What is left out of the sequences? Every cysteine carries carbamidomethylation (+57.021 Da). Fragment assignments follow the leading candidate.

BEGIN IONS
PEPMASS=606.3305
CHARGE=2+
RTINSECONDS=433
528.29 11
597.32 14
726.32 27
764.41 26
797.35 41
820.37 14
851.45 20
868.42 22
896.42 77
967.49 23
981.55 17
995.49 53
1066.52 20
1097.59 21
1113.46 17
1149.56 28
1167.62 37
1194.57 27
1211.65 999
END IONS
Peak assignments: 528.29 y6 | 597.32 precursor-H2O^2 | 764.41 y8-NH3 | 851.45 y9-NH3 | 981.55 y10 | 1211.65 precursor
Likeliest peptide: TELSPRPGAAGR (low)
Measured neutral mass: 1210.646 Da

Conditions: Sample source (organism): Mus musculus. Peptides were generated by digestion with trypsin. The spectra were recorded on timsTOF Pro.